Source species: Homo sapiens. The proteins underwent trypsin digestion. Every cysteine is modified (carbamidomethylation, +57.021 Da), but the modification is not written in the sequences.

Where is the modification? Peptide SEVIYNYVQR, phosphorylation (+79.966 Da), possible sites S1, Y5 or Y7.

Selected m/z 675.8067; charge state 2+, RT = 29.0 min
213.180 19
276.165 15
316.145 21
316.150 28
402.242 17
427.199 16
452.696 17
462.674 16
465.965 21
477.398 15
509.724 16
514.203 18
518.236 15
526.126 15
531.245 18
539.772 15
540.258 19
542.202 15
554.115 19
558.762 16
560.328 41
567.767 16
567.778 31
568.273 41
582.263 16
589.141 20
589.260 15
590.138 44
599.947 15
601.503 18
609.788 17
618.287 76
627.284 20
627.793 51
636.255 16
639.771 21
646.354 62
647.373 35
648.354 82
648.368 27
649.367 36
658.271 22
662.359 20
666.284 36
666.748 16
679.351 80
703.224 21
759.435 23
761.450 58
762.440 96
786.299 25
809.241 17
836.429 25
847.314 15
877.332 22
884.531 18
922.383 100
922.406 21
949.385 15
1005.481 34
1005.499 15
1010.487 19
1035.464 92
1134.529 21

Evidence: y5 at 679.351 and b6 at 786.299. Fits Y5. Does not fit Y7. A modification at Y5 accounts for b3 at 316.150, y6 at 922.383 and y7 at 1035.464, whereas one at S1 does not. The modification resides on Y5; written in full, SEVIY(+79.97)NYVQR.

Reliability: 99%
Annotated peaks:
402.242 → y3
679.351 → y5
922.383 → y6
1035.464 → y7
518.236 → y7++
1134.529 → y8
567.767 → y8++
316.150 → b3
786.299 → b6
949.385 → b7
509.724 → y7-NH3++